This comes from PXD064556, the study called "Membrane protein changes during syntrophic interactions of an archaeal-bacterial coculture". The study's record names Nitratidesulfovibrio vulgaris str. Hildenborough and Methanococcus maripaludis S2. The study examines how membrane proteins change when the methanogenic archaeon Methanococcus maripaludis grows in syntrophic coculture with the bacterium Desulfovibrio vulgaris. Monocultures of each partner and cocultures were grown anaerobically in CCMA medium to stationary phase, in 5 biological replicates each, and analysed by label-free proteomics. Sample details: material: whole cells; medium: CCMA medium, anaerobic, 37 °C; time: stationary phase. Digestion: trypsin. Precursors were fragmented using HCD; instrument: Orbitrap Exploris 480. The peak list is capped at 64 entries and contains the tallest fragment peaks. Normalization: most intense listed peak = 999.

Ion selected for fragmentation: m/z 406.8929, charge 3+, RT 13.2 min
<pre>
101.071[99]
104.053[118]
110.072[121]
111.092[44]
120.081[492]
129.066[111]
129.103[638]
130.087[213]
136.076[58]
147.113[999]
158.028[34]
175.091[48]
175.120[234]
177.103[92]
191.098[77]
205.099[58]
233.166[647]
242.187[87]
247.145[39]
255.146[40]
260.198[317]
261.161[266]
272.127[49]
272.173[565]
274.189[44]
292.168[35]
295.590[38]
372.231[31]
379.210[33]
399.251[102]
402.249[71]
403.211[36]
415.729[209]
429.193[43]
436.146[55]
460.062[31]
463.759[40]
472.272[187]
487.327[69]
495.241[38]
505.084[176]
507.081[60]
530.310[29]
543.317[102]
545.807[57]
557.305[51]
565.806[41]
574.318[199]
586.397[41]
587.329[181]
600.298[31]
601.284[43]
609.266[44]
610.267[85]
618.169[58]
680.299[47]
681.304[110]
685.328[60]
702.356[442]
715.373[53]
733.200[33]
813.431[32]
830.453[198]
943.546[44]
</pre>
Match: AGFLKDGQQVR
P(correct): 0.99
PTMs: none; Calculated mass: 1217.6517 Da; Mass error: +4.3 ppm; Matched intensity: 32%; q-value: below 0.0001; Protein: Elongation factor P (efp, Q72BH0); Position in protein: 102-112; Species: Nitratidesulfovibrio vulgaris
Fragment annotation:
<pre>
101.071[99] <a2>
104.053[118] <none>
110.072[121] <none>
111.092[44] <none>
120.081[492] <imm(F)>
129.066[111] <b2>
129.103[638] <none>
130.087[213] <none>
136.076[58] <none>
147.113[999] <none>
158.028[34] <none>
175.091[48] <none>
175.120[234] <y1>
177.103[92] <none>
191.098[77] <none>
205.099[58] <none>
233.166[647] <none>
242.187[87] <none>
247.145[39] <none>
255.146[40] <none>
260.198[317] <none>
261.161[266] <none>
272.127[49] <none>
272.173[565] <none>
274.189[44] <y2>
292.168[35] <none>
295.590[38] <none>
372.231[31] <none>
379.210[33] <none>
399.251[102] <none>
402.249[71] <y3>
403.211[36] <none>
415.729[209] <y7++>
429.193[43] <none>
436.146[55] <none>
460.062[31] <none>
463.759[40] <y8-NH3++>
472.272[187] <y8++>
487.327[69] <none>
495.241[38] <none>
505.084[176] <none>
507.081[60] <none>
530.310[29] <y4>
543.317[102] <none>
545.807[57] <y9++>
557.305[51] <none>
565.806[41] <y10-NH3++>
574.318[199] <y10++>
586.397[41] <none>
587.329[181] <y5>
600.298[31] <none>
601.284[43] <none>
609.266[44] <none>
610.267[85] <none>
618.169[58] <none>
680.299[47] <none>
681.304[110] <none>
685.328[60] <y6-NH3>
702.356[442] <y6>
715.373[53] <none>
733.200[33] <none>
813.431[32] <y7-NH3>
830.453[198] <y7>
943.546[44] <y8>
</pre>